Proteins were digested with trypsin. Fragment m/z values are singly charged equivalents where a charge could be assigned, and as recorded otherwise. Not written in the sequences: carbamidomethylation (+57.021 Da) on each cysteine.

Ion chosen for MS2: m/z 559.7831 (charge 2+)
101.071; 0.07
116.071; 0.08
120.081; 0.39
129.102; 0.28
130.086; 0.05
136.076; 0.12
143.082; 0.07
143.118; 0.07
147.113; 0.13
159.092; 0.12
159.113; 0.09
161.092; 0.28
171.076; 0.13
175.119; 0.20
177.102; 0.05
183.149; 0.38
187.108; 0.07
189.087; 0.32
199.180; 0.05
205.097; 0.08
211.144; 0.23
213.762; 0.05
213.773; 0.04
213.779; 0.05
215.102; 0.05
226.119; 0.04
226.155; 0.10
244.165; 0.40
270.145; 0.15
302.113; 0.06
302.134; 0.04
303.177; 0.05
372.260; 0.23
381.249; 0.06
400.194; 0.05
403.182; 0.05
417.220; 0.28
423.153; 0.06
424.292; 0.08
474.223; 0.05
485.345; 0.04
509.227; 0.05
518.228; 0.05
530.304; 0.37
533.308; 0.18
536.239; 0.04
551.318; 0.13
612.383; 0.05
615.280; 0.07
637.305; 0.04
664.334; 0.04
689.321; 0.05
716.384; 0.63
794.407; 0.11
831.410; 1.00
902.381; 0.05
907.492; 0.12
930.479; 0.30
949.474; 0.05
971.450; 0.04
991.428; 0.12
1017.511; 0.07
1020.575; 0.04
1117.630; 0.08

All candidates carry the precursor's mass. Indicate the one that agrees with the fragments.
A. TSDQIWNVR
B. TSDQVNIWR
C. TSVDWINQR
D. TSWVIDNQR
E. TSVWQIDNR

C
b and y ion matches: 4 for A, 4 for B, 10 for C, 6 for D and 5 for E.

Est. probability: 99%
Ions assigned: 175.119 y1; 303.177 y2; 417.220 y3; 530.304 y4; 716.384 y5; 831.410 y6; 930.479 y7; 1017.511 y8; 189.087 b2; 403.182 b4; 400.194 y3-NH3; 171.076 b2-H2O; 270.145 b3-H2O; 161.092 a2; 159.113 int. SV-CO; 187.108 int. SV; 215.102 int. VD; 302.113 int. DW; 302.134 int. SVD; 101.071 imm. Q; 159.092 imm. W